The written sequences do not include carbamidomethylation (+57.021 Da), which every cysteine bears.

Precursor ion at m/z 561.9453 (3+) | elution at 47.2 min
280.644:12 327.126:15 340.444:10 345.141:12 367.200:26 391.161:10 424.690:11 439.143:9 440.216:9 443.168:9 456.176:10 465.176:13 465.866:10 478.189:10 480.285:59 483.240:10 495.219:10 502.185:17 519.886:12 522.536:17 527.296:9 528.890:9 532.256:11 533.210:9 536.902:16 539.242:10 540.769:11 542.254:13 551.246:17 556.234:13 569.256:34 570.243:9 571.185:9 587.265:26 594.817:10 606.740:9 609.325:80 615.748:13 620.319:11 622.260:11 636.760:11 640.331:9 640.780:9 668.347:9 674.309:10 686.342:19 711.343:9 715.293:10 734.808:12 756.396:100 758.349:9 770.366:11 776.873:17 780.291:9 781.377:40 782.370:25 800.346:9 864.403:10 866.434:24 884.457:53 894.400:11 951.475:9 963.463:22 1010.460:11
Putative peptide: LENTEVNQFELGYK [confident, 99%]
Mods: none; Chemical formula: C75H114N18O26; Calculated mass: 1682.8152 Da; Share of listed intensity explained: 47%; Backbone bonds with an ion: 7 of 13; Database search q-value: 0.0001; Observed mass: 1682.814 Da
Peak annotations:
280.644 12 ?
327.126 15 ?
340.444 10 ?
345.141 12 int(ENT)
367.200 26 y3
391.161 10 ?
424.690 11 ?
439.143 9 ?
440.216 9 b4-H2O
443.168 9 ?
456.176 10 ?
465.176 13 ?
465.866 10 ?
478.189 10 ?
480.285 59 y4
483.240 10 ?
495.219 10 ?
502.185 17 ?
519.886 12 ?
522.536 17 ?
527.296 9 ?
528.890 9 ?
532.256 11 ?
533.210 9 ?
536.902 16 ?
539.242 10 ?
540.769 11 y9-NH3^2
542.254 13 ?
551.246 17 ?
556.234 13 ?
569.256 34 b5-H2O
570.243 9 b5-NH3
571.185 9 ?
587.265 26 b5
594.817 10 ?
606.740 9 ?
609.325 80 y5
615.748 13 ?
620.319 11 ?
622.260 11 ?
636.760 11 ?
640.331 9 ?
640.780 9 ?
668.347 9 ?
674.309 10 ?
686.342 19 b6
711.343 9 ?
715.293 10 ?
734.808 12 ?
756.396 100 y6
758.349 9 ?
770.366 11 ?
776.873 17 y13-H2O^2
780.291 9 ?
781.377 40 ?
782.370 25 b7-H2O
800.346 9 ?
864.403 10 ?
866.434 24 y7-H2O
884.457 53 y7
894.400 11 ?
951.475 9 ?
963.463 22 ?
1010.460 11 ?

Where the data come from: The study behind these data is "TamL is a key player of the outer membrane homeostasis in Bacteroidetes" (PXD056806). Species of origin: Flavobacterium johnsoniae. Conditions of this sample: medium: CYE medium. The digest was prepared with trypsin. MS used: timsTOF Pro.